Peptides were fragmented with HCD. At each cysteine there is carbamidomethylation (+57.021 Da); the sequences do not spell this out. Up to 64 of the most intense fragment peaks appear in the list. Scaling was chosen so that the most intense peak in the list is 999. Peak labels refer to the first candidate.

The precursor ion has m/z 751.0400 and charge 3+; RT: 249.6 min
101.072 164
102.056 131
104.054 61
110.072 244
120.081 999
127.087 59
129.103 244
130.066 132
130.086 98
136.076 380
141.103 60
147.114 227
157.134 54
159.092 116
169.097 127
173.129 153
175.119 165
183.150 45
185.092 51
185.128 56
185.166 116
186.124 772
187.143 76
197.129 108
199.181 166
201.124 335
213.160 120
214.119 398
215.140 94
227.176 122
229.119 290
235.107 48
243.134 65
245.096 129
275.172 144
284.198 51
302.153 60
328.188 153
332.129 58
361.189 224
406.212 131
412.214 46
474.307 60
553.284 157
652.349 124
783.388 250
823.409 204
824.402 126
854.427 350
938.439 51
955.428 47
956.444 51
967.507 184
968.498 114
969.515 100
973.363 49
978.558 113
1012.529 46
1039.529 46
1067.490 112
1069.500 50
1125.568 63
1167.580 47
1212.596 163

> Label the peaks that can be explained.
{"M immonium": 104.05, "F immonium": 120.08, "y1-H2O": 129.10, "y1-NH3": 130.09, "y1": 147.11, "int(AL-CO)": 157.13, "int(SP)": 185.09, "int(AL)": 185.13, "a2": 186.12, "y2-NH3": 201.12, "b2": 214.12, "int(FS)": 235.11, "int(PM(+15.99))": 245.10, "y3": 275.17, "int(AMV)": 302.15, "int(SPM(+15.99))": 332.13, "b3": 361.19, "y4": 406.21, "y5": 553.28, "y6": 652.35, "y7": 783.39, "y8": 854.43, "y9": 967.51, "y11": 1125.57, "y12": 1212.60}

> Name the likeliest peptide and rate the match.
NVFFSPM(+15.99)SISSALAMVFMGAK 99%